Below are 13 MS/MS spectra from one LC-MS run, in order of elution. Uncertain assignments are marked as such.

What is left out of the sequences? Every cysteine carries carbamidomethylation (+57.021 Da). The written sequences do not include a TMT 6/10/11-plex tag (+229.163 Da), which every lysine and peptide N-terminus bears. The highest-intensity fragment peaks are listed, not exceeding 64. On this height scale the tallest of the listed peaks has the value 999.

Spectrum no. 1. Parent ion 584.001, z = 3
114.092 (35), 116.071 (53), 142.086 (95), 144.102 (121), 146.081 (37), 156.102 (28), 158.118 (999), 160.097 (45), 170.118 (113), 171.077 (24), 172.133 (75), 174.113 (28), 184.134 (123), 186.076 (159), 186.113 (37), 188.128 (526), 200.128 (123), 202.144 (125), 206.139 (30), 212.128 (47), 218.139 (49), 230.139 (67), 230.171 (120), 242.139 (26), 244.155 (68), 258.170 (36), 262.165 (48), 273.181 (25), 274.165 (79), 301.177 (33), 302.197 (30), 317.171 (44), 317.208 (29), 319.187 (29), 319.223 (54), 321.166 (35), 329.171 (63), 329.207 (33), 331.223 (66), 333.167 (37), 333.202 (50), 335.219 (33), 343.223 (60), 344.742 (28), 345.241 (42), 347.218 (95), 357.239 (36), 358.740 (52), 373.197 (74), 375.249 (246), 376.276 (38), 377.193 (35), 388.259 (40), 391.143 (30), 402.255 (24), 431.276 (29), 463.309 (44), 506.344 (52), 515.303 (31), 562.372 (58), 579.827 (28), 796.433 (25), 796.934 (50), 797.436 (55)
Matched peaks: 230.171 whole tag, 358.740 b2++, 376.276 y1+, 402.255 b3++, 463.309 y2+, 515.303 b5++, 579.827 b6++
Candidates:
1) KESPEEESK | 90%
Chemical formula: C67[13C]12H131N14[15N]3O26
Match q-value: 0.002
Measured neutral mass: 1748.981 Da

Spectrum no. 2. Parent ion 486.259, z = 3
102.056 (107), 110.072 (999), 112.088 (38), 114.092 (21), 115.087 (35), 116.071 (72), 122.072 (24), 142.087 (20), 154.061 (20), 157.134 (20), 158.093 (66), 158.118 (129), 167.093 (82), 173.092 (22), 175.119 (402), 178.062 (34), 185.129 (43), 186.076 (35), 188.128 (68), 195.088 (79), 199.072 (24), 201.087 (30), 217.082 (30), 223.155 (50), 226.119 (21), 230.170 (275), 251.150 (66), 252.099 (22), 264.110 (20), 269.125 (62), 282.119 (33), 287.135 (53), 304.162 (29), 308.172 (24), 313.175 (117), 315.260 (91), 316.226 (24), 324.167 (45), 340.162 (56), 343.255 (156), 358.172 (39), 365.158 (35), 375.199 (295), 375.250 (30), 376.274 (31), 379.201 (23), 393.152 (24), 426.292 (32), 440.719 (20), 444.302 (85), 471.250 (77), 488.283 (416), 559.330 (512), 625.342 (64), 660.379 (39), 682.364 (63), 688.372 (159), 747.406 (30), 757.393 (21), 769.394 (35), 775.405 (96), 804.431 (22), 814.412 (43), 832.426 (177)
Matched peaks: 102.056 Imm-E, 110.072 Imm-H, 112.088 Imm-R-NH3, 157.134 int. LA-CO, 158.093 y1-NH3+, 167.093 int. GH-CO, 173.092 int. AE-CO, 175.119 y1+, 185.129 int. LA, 195.088 int. GH, 199.072 int. TD-H2O, 201.087 int. AE, 217.082 int. TD, 223.155 int. HL-CO, 230.170 whole tag, 251.150 int. HL, 264.110 int. SGH-H2O, 282.119 int. SGH, 287.135 y2-NH3+, 304.162 y2+, 308.172 int. GHL, 313.175 y5++, 315.260 a1+, 343.255 b1+, 358.172 y3-NH3+, 375.199 y3+, 426.292 b2-H2O+, 440.719 y8-H2O++, 444.302 b2+, 488.283 y4+, 559.330 b3+, 625.342 y5+, 660.379 a4+, 682.364 y6+, 688.372 b4+, 747.406 a5+, 757.393 b5-H2O+, 769.394 y7+, 775.405 b5+, 804.431 a6+, 814.412 b6-H2O+, 832.426 b6+
Candidates:
1) ITDESGHLAER | 99%
Chemical formula: C58[13C]4H102N17[15N]O22
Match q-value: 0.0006
Measured neutral mass: 1455.755 Da

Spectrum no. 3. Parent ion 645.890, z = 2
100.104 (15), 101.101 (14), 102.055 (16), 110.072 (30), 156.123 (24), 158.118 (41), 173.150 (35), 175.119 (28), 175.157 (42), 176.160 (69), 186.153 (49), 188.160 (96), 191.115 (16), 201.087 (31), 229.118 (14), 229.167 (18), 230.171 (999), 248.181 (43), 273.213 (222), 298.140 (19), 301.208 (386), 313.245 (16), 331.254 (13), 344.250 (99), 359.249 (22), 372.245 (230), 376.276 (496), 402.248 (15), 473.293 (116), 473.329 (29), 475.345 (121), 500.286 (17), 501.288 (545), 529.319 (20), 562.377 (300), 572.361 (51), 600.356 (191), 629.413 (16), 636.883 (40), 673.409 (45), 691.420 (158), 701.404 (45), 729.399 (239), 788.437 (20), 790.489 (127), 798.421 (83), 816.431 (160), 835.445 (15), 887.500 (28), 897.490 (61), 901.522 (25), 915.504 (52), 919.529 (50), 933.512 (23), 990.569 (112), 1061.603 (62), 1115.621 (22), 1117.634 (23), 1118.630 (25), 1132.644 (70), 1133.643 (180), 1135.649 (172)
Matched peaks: 102.055 Imm-E, 201.087 int. AE, 229.118 int. EV, 230.171 whole tag, 273.213 a1+, 301.208 b1+, 344.250 a2+, 359.249 y1-NH3+, 372.245 b2+, 376.276 y1+, 473.293 a3+, 475.345 y2+, 501.288 b3+, 562.377 y3+, 572.361 a4+, 600.356 b4+, 636.883 precursor-H2O++, 673.409 y4-H2O+, 691.420 y4+, 701.404 a5+, 729.399 b5+, 788.437 a6+, 790.489 y5+, 798.421 b6-H2O+, 816.431 b6+, 887.500 a7+, 897.490 b7-H2O+, 901.522 y6-H2O+, 915.504 b7+, 919.529 y6+, 990.569 y7+
Candidates:
1) AAEVESVK | 99%
Chemical formula: C51[13C]8H101N11[15N]2O18
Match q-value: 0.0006
Measured neutral mass: 1289.765 Da

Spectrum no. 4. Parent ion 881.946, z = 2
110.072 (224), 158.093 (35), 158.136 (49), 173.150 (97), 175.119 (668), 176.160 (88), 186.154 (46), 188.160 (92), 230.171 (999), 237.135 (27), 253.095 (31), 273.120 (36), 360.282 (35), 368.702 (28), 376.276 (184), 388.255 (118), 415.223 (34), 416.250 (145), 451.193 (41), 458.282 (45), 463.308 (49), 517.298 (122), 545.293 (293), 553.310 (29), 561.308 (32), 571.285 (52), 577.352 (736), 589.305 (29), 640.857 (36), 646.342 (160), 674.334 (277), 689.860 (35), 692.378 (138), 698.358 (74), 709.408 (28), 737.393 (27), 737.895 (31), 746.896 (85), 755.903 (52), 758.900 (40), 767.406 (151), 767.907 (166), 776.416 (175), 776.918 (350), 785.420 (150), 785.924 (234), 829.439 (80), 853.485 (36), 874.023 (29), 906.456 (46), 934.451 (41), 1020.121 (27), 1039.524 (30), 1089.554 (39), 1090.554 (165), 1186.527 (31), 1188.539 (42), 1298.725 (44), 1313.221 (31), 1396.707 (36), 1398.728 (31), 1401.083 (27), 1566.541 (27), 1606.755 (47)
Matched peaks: 110.072 Imm-H, 230.171 whole tag, 376.276 y1+, 388.255 a1+, 415.223 y6++, 416.250 b1+, 463.308 y2+, 517.298 a2+, 545.293 b2+, 577.352 y4+, 646.342 a3+, 674.334 b3+, 692.378 y5+, 829.439 y6+, 906.456 a5+, 934.451 b5+, 1089.554 y8+, 1186.527 b7+
Candidates:
1) WEEPYHDGGSK | 99%
Chemical formula: C74[13C]8H117N17[15N]2O24
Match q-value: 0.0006
Measured neutral mass: 1761.877 Da

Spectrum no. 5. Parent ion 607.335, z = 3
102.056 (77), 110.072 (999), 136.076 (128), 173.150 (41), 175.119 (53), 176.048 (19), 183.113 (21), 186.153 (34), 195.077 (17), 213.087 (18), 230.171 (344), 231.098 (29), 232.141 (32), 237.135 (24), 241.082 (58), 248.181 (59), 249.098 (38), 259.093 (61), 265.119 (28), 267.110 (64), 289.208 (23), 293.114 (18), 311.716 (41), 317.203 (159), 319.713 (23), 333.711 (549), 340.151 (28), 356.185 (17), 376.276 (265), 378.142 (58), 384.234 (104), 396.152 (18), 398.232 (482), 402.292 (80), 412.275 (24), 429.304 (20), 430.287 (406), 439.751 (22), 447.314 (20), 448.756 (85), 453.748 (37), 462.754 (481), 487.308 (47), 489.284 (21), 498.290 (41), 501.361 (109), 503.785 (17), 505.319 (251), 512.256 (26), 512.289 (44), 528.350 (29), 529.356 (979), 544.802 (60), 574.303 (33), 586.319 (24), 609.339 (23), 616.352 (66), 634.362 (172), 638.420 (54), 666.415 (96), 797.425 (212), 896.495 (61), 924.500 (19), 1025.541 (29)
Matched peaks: 102.056 Imm-E, 110.072 Imm-H, 136.076 Imm-Y, 230.171 whole tag, 231.098 int. EE-CO, 237.135 int. VH, 241.082 int. EE-H2O, 249.098 int. HE-H2O, 259.093 int. EE, 265.119 int. YE-CO, 267.110 int. HE, 289.208 a1+, 293.114 int. YE, 317.203 b1+, 333.711 b4++, 376.276 y1+, 378.142 int. HEE-H2O, 396.152 int. HEE, 398.232 b5++, 402.292 a2+, 412.275 b2-H2O+, 430.287 b2+, 453.748 b6-H2O++, 462.754 b6++, 487.308 y2-H2O+, 501.361 a3+, 505.319 y2+, 512.289 b7++, 529.356 b3+, 616.352 y3-H2O+, 634.362 y3+, 638.420 a4+, 666.415 b4+, 797.425 y4+, 896.495 y5+, 924.500 b6+, 1025.541 y6+
Candidates:
1) SIVHEEVYEEK | 99%
Chemical formula: C76[13C]8H132N16[15N]2O26
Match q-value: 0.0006
Measured neutral mass: 1818.983 Da

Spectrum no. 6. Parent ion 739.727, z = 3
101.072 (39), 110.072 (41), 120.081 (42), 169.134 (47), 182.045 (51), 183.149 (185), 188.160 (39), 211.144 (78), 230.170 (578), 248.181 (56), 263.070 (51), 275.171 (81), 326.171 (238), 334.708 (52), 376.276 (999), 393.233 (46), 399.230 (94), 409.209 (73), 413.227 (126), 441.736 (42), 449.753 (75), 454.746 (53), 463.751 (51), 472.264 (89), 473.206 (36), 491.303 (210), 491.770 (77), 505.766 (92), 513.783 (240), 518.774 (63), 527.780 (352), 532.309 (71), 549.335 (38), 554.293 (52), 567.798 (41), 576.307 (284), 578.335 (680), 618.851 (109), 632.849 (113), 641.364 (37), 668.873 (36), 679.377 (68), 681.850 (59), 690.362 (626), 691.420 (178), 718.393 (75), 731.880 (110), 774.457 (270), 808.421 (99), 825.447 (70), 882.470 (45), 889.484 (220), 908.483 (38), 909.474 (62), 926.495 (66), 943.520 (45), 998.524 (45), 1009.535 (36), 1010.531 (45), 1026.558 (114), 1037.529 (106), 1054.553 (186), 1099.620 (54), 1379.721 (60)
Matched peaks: 101.072 Imm-Q, 120.081 Imm-F, 183.149 int. PL-CO, 211.144 int. PL, 230.170 whole tag, 263.070 int. DM[+15.9949], 275.171 b2++, 326.171 int. PLD, 376.276 y1+, 393.233 b1+, 413.227 b4++, 454.746 b5-H2O++, 463.751 b5++, 473.206 int. PLDM[+15.9949], 491.303 y2+, 518.774 b6-H2O++, 527.780 b6++, 532.309 b2-NH3+, 549.335 b2+, 567.798 b7-NH3++, 576.307 b7++, 578.335 y3+, 632.849 b8++, 679.377 b3-NH3+, 681.850 b9-NH3++, 690.362 b9++, 691.420 y4+, 718.393 precursor-CH4SO+++, 774.457 y5-CH4SO+, 808.421 b4-NH3+, 825.447 b4+, 889.484 y6-CH4SO+, 908.483 b5-H2O+, 909.474 b5-NH3+, 926.495 b5+, 1026.558 a6+, 1037.529 b6-NH3+, 1054.553 b6+, 1099.620 y8-CH4SO+, 1379.721 b9+
Candidates:
1) YRFETQPLDM[+15.9949]ISDK | 99%
Chemical formula: C93[13C]8H159N21[15N]2O30S
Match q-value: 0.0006
Measured neutral mass: 2216.159 Da

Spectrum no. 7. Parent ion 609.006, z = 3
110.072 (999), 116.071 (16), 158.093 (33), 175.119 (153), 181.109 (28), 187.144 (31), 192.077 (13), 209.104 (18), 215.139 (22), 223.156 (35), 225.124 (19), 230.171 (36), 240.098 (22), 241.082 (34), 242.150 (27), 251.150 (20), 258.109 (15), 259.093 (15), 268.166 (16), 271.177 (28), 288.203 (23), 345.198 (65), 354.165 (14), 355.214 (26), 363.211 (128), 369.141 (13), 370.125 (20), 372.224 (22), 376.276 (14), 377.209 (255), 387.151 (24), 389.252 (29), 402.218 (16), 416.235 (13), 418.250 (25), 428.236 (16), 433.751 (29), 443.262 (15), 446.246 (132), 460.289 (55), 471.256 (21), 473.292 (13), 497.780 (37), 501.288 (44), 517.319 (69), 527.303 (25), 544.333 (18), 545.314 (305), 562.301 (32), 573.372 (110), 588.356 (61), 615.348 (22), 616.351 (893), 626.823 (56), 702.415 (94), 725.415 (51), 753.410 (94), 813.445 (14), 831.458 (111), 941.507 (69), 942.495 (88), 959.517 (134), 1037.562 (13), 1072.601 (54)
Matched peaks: 110.072 Imm-H, 158.093 y1-NH3+, 175.119 y1+, 181.109 int. AH-CO, 187.144 int. TL-CO, 209.104 int. AH, 215.139 int. TL, 223.156 int. HI-CO, 230.171 whole tag, 240.098 int. QE-H2O, 241.082 int. EE-H2O, 242.150 int. IQ, 251.150 int. HI, 258.109 int. QE, 259.093 int. EE, 271.177 y2-NH3+, 288.203 y2+, 345.198 b1+, 369.141 int. QEE-H2O, 372.224 y3-NH3+, 377.209 b5++, 387.151 int. QEE, 389.252 y3+, 416.235 y7++, 418.250 a2+, 428.236 b2-H2O+, 433.751 b6++, 443.262 y4-NH3+, 446.246 b2+, 460.289 y4+, 471.256 y8-H2O++, 497.780 b7++, 517.319 a3+, 527.303 b3-H2O+, 545.314 b3+, 562.301 b8++, 573.372 y5+, 588.356 a4+, 616.351 b4+, 626.823 b9++, 702.415 y6+, 725.415 a5+, 753.410 b5+, 813.445 y7-H2O+, 831.458 y7+, 941.507 y8-H2O+, 942.495 y8-NH3+, 959.517 y8+, 1072.601 y9+
Candidates:
1) DTVAHIQEELATLR | 99%
Chemical formula: C76[13C]4H134N21[15N]O26
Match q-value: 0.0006
Measured neutral mass: 1823.996 Da

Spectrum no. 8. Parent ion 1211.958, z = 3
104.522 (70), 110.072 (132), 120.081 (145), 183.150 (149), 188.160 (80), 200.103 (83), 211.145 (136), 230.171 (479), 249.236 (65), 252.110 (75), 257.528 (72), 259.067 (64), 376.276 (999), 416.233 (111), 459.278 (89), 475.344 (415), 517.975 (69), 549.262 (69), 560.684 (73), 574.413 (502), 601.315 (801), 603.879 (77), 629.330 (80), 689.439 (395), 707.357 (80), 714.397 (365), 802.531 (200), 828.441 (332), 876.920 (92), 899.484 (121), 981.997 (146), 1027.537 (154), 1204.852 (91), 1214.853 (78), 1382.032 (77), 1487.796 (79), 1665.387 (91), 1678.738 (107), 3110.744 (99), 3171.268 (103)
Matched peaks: 110.072 Imm-H, 120.081 Imm-F, 183.150 int. PL-CO, 200.103 int. AQ, 211.145 int. PL, 230.171 whole tag, 252.110 int. NH, 376.276 y1+, 416.233 b2+, 459.278 a3+, 475.344 y2+, 574.413 y3+, 601.315 b4+, 689.439 y4+, 714.397 b5+, 802.531 y5+, 828.441 b6+, 899.484 b7+, 1027.537 b8+
Candidates:
1) EGANINAQSQNGFTPLYM[+15.9949]AAQENHIDVVK | 90%
Chemical formula: C152[13C]8H251N41[15N]2O51S
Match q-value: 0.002
Measured neutral mass: 3632.852 Da

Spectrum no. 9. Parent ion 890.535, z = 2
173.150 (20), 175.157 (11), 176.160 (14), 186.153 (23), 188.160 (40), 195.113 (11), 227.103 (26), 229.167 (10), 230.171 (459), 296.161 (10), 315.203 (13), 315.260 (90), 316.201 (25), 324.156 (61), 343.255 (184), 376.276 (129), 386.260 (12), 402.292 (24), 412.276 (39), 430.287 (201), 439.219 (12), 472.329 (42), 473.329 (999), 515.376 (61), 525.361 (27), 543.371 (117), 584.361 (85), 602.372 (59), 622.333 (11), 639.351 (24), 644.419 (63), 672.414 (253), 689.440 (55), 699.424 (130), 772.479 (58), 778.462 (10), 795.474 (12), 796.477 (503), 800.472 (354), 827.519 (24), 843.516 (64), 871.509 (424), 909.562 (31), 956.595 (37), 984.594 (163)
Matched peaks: 195.113 int. PP, 227.103 int. PE, 230.171 whole tag, 315.260 a1+, 324.156 int. PPE, 343.255 b1+, 376.276 y1+, 402.292 a2+, 412.276 b2-H2O+, 430.287 b2+, 473.329 y2+, 515.376 a3+, 525.361 b3-H2O+, 543.371 b3+, 584.361 y3-H2O+, 602.372 y3+, 644.419 a4+, 672.414 b4+, 699.424 y4+, 772.479 a5+, 778.462 y5-H2O+, 796.477 y5+, 800.472 b5+, 843.516 a6+, 871.509 b6+, 909.562 y6+, 956.595 a7+, 984.594 b7+
Candidates:
1) LSLEQALPPEPK | 99%
Chemical formula: C76[13C]8H140N16[15N]2O23
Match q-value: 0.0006
Measured neutral mass: 1779.055 Da

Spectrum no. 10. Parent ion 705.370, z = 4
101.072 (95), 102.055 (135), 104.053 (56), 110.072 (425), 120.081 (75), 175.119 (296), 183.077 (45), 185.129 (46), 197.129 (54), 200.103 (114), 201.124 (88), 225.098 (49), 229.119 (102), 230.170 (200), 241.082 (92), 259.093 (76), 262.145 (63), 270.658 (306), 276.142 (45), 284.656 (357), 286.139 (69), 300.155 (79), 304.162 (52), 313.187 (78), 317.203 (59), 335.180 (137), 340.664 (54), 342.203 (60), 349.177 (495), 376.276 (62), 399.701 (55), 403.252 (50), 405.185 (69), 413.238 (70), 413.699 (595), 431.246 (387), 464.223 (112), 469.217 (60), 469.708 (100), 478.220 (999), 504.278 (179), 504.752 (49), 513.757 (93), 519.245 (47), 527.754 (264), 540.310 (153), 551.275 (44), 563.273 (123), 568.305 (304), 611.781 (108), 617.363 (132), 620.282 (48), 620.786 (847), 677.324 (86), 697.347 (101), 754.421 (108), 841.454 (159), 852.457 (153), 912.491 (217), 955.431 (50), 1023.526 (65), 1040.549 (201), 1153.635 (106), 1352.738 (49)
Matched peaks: 101.072 Imm-Q, 102.055 Imm-E, 110.072 Imm-H, 175.119 y1+, 185.129 int. LA, 200.103 int. AQ, 201.124 int. TV, 225.098 int. SH, 229.119 int. EV, 230.170 whole tag, 241.082 int. EE-H2O, 259.093 int. EE, 276.142 b3-NH3++, 284.656 b3++, 286.139 int. VAD, 300.155 int. EVA, 304.162 y2+, 313.187 int. LAQ, 317.203 b1+, 340.664 b4-NH3++, 342.203 int. DLL, 349.177 b4++, 403.252 a2+, 405.185 b5-NH3++, 413.238 b2-H2O+, 413.699 b5++, 431.246 b2+, 469.217 b6-H2O++, 469.708 b6-NH3++, 478.220 b6++, 504.278 y4+, 519.245 b7-NH3++, 527.754 b7++, 540.310 a3+, 551.275 b3-NH3+, 563.273 b8++, 568.305 b3+, 611.781 b9-H2O++, 617.363 y5+, 620.786 b9++, 677.324 b10++, 697.347 b4+, 754.421 y6+, 841.454 y7+, 912.491 y8+, 955.431 b6+, 1023.526 y9-NH3+, 1040.549 y9+, 1153.635 y10+, 1352.738 y12+
Candidates:
1) SNHEEEVADLLAQIQASHITVER | 99%
Chemical formula: C117[13C]4H197N34[15N]O42
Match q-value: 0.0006
Measured neutral mass: 2817.451 Da

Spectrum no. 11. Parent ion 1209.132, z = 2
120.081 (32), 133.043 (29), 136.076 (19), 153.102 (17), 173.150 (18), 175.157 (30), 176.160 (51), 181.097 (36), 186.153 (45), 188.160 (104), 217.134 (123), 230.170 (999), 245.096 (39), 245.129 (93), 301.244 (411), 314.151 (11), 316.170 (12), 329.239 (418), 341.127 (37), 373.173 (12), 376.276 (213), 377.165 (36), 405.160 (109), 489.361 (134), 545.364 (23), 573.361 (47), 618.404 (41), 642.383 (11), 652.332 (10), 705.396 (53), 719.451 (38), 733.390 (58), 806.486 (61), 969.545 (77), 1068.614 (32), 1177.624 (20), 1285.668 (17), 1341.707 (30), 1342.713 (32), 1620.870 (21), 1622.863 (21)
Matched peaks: 120.081 Imm-F, 133.043 Imm-C(cam), 136.076 Imm-Y, 217.134 int. PF-CO, 230.170 whole tag, 245.096 int. PM[+15.9949], 245.129 int. PF, 301.244 a1+, 329.239 b1+, 373.173 int. VGSE, 376.276 y1+, 405.160 int. PFC, 489.361 y2+, 545.364 a3+, 573.361 b3+, 618.404 y3+, 705.396 a4+, 719.451 y4+, 733.390 b4+, 806.486 y5+, 969.545 y6+, 1068.614 y7+, 1341.707 y10+, 1342.713 y10+ isotope, 1620.870 y13-CH4SO+
Candidates:
1) VPFCPM[+15.9949]VGSEVYSTEIK | 99%
Chemical formula: C103[13C]8H175N21[15N]2O32S2
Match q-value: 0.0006
Measured neutral mass: 2416.249 Da

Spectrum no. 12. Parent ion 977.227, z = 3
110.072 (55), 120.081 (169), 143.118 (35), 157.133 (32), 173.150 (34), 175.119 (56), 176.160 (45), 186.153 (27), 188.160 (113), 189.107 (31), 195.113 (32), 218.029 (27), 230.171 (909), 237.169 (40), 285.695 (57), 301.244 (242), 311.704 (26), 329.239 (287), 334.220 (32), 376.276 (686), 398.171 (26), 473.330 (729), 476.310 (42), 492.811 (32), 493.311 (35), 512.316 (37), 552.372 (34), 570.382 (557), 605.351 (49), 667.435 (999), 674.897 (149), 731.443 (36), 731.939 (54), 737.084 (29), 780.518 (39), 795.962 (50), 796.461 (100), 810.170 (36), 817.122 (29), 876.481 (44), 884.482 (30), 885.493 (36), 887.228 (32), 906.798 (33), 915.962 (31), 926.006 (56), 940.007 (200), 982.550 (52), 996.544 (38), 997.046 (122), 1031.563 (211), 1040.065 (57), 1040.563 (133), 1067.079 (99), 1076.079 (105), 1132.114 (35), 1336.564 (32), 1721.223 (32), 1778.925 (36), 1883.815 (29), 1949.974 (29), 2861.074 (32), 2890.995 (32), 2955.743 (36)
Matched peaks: 120.081 Imm-F, 195.113 int. PP, 230.171 whole tag, 237.169 y2++, 285.695 y3++, 301.244 a1+, 329.239 b1+, 334.220 y4++, 376.276 y1+, 473.330 y2+, 476.310 b2+, 552.372 y3-H2O+, 570.382 y3+, 605.351 b3+, 667.435 y4+, 674.897 b8++, 731.443 b9++, 731.939 b9++ isotope, 780.518 y5+, 795.962 b10++, 940.007 b12++, 996.544 b13++, 1040.065 b14++, 1040.563 b14++ isotope, 1067.079 b15-NH3++
Candidates:
1) VFEGETVKLECQISAIPPPK | 99%
Chemical formula: C125[13C]12H224N27[15N]3O37S
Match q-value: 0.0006
Measured neutral mass: 2928.659 Da

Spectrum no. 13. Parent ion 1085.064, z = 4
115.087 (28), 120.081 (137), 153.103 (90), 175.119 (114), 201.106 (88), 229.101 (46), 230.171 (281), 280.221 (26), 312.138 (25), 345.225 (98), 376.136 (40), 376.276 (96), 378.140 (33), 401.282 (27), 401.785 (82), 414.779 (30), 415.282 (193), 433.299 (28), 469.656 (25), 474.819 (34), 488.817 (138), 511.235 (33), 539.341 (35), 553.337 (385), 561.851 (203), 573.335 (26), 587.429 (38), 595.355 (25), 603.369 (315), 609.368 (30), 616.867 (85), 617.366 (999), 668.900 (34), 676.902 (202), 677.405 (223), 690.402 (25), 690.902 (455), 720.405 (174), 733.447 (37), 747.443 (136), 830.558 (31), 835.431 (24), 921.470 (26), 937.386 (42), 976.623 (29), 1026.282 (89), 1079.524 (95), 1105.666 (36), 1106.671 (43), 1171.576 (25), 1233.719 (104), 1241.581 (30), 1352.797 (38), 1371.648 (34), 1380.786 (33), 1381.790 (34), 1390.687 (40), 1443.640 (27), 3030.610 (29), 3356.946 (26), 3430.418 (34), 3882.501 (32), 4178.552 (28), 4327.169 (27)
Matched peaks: 120.081 Imm-F, 175.119 y1+, 230.171 whole tag, 345.225 y3+, 376.136 int. PM[+15.9949]M, 415.282 b3++, 488.817 b4++, 553.337 b5++, 573.335 y5+, 587.429 b1+, 617.366 b6++, 690.902 b7++, 720.405 y6+, 747.443 b8++, 835.431 y7+, 921.470 y14++, 976.623 b4+, 1105.666 b5+, 1106.671 b5+ isotope, 1233.719 b6+, 1241.581 y11+, 1352.797 a7+, 1380.786 b7+, 1381.790 b7+ isotope
Candidates:
1) KIEFEQFLPM[+15.9949]MQAISNNKDQGGYEDFVEGLR | 50%
2) KIEFEQFLPMM[+15.9949]QAISNNKDQGGYEDFVEGLR | 40%
Too few site-determining ions to place the modification firmly.
Measured neutral mass: 4336.227 Da

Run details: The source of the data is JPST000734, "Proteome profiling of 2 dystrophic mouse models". In terms of species, the sample is from Mus musculus. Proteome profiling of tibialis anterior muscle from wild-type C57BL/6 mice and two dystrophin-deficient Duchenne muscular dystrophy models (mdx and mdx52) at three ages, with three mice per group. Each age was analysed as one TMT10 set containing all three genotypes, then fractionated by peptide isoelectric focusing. Sample details: strain: C57BL/6 background; material: tibialis anterior muscle; health: mixed: healthy and Duchenne muscular dystrophy models; time: 80 weeks of age; multiplexed genotypes: wild type, mdx, mdx52 (3 mice each); fraction: IEF fraction 53. Peptides were generated by digestion with trypsin. For these measurements the instrument was Q Exactive and fragmentation was done by HCD.